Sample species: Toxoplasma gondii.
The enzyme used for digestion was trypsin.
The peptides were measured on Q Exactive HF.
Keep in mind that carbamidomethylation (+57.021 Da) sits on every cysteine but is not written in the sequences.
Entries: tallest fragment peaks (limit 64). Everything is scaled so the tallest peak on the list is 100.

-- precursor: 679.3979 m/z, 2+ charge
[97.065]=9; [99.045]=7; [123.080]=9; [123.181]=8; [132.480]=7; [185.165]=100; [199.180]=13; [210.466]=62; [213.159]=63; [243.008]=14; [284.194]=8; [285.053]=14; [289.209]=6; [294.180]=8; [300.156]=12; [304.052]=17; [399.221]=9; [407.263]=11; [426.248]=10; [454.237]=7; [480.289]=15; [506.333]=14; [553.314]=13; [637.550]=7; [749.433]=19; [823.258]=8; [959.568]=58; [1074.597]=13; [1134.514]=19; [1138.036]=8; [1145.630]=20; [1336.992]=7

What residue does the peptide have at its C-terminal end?
K, lysine.

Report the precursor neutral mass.
Evaluating 2 × (m/z − 1.00728) gives 1356.781 Da.

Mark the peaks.
294.180	y2
407.263	y3
506.333	y4
749.433	y6
959.568	y8
480.289	y8++
1074.597	y9
1145.630	y10
213.159	b2
284.194	b3
399.221	b4
185.165	a2
300.156	internal LAD
553.314	internal PLGWV

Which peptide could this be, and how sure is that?
VLADPLGWVLFK [99%]

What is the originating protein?
Uncharacterized protein (TGME49_275650, S8GTL7), residues 556 to 567.

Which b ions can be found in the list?
b2, b3 and b4.

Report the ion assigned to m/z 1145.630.
m/z 1145.630 is labelled y10, which refers to the last 10 residues (ADPLGWVLFK), charge 1+.

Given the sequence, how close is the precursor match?
The computed m/z is 679.3976; the error is therefore +0.5 ppm.